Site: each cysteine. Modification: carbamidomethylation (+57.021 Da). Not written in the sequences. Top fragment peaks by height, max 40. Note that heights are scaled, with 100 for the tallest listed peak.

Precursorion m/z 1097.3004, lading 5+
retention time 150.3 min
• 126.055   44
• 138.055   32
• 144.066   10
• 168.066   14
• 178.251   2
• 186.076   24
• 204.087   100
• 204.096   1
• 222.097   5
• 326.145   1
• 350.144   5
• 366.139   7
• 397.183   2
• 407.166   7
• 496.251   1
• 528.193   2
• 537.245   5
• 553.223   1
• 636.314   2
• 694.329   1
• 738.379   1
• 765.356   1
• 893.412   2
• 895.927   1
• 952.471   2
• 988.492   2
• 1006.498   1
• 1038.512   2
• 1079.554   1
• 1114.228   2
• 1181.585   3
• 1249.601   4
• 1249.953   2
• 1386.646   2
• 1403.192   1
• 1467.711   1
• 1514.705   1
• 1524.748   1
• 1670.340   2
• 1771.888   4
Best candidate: VPNNALEGLENLTALYLQHNEIQEVGSSMR, glycosylated (about 2143 Da of glycan, composition uncertain), strong
Measured neutral mass: 5481.466 Da
Annotated peaks: oxonium HexNAc fragment (138.055) | oxonium HexNAc fragment (144.066) | oxonium HexNAc-2H2O (168.066) | oxonium HexNAc-H2O (186.076) | oxonium HexNAc (204.087) | int. PNN (326.145) | oxonium HexHexNAc (366.139) | int. PNNA (397.183) | b5 (496.251) | oxonium Hex2HexNAc (528.193) | y5 (537.245) | y6 (636.314) | b7 (738.379) | y7 (765.356) | y8 (893.412) | y15++ (895.927) | y16++ (952.471) | y9-H2O (988.492) | y9 (1006.498) | y18++ (1038.512) | Y1+++ (1181.585) | y12 (1386.646) | y13 (1514.705) | Y0++ (1670.340) | Y1++ (1771.888)

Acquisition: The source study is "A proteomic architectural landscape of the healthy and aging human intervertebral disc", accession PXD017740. Sample species: Homo sapiens. The peptides come from proteins digested with trypsin. How were the spectra acquired? On Orbitrap Fusion Lumos, using HCD.